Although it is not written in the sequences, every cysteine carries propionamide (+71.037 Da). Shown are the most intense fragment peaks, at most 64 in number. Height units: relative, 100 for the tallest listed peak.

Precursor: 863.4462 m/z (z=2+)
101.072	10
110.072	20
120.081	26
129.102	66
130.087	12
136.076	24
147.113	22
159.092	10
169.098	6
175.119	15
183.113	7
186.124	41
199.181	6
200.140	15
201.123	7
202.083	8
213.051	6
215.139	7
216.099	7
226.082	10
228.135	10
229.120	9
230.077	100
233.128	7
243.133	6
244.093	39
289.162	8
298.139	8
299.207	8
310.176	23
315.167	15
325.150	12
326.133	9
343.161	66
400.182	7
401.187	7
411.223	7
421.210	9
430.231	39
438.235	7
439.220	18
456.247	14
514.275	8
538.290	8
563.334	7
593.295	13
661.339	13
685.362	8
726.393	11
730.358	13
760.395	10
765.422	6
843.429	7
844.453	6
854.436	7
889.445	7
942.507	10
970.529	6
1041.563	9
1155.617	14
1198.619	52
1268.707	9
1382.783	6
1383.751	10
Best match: DNIGKPMATLFVEYK
How sure: secure
Chemical formula: C79H124N18O23S | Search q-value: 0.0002 | Neutral mass: 1724.878 Da | Order not shown by the fragments: D1-N2, P6-M7, A8-L10
Interpreted peaks:
101.072	10 <?>
110.072	20 <?>
120.081	26 <imm F>
129.102	66 <y1-H2O+>
130.087	12 <y1-NH3+>
136.076	24 <imm Y>
147.113	22 <y1+>
159.092	10 <?>
169.098	6 <?>
175.119	15 <?>
183.113	7 <?>
186.124	41 <internal-GK>
199.181	6 <?>
200.140	15 <internal-NI-CO>
201.123	7 <internal-VE-CO>
202.083	8 <a2+>
213.051	6 <b2-NH3+>
215.139	7 <internal-TL>
216.099	7 <?>
226.082	10 <?>
228.135	10 <internal-NI>
229.120	9 <internal-VE>
230.077	100 <b2+>
233.128	7 <?>
243.133	6 <?>
244.093	39 <?>
289.162	8 <?>
298.139	8 <?>
299.207	8 <internal-IGK>
310.176	23 <y2+>
315.167	15 <a3+>
325.150	12 <b3-H2O+>
326.133	9 <b3-NH3+>
343.161	66 <b3+>
400.182	7 <b4+>
401.187	7 <internal-PMAT>
411.223	7 <?>
421.210	9 <y3-H2O+>
430.231	39 <?>
438.235	7 <?>
439.220	18 <y3+>
456.247	14 <?>
514.275	8 <?>
538.290	8 <y4+>
563.334	7 <?>
593.295	13 <?>
661.339	13 <internal-PMATLF>
685.362	8 <y5+>
726.393	11 <?>
730.358	13 <?>
760.395	10 <?>
765.422	6 <?>
843.429	7 <?>
844.453	6 <?>
854.436	7 <precursor-H2O++>
889.445	7 <?>
942.507	10 <?>
970.529	6 <y8+>
1041.563	9 <?>
1155.617	14 <?>
1198.619	52 <y10+>
1268.707	9 <?>
1382.783	6 <?>
1383.751	10 <?>

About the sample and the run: Digestion: trypsin. Data were collected on Q Exactive.